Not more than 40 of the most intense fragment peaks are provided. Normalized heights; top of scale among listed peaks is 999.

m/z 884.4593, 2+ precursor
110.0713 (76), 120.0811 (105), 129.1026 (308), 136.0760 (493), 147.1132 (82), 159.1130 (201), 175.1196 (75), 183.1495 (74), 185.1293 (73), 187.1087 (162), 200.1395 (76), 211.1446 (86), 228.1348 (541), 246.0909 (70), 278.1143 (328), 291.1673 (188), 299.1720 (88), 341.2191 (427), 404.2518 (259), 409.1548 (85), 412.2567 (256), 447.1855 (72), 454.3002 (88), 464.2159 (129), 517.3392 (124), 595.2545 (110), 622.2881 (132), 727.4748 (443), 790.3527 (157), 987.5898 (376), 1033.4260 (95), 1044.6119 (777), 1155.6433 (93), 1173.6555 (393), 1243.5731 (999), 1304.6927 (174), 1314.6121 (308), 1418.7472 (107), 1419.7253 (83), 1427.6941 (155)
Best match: SVYNMEGPYPLILGSK
Confidence in the match: firm
PTMs: none | Elemental formula: C81H126N18O24S | Theoretical neutral mass: 1766.8913 Da | Matched intensity: 58% | Bond coverage: 11 of 15 | Neutral mass: 1766.904 Da | Residues whose order the peaks leave open: S1-V2, P8-Y9, P10-L11, G14-S15
Explained peaks: 129.1026 is y1-H2O, 136.0760 is immonium Y, 147.1132 is y1, 159.1130 is a2, 183.1495 is internal-PL-CO, 187.1087 is b2, 211.1446 is internal-PL, 246.0909 is internal-NM, 278.1143 is internal-YN, 291.1673 is y3, 404.2518 is y4, 409.1548 is internal-YNM, 447.1855 is b4-NH3, 464.2159 is b4, 517.3392 is y5, 595.2545 is b5, 727.4748 is y7, 987.5898 is y9, 1044.6119 is y10, 1155.6433 is y11-H2O, 1173.6555 is y11, 1304.6927 is y12, 1418.7472 is y13

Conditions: Organisms in this study: Nitratidesulfovibrio vulgaris str. Hildenborough and Methanococcus maripaludis S2. Sample details: treatment: monoculture; material: whole cells; medium: CCMA medium, anaerobic, 37 °C; time: stationary phase. For digestion, trypsin was used. Setup: Orbitrap Exploris 480, HCD.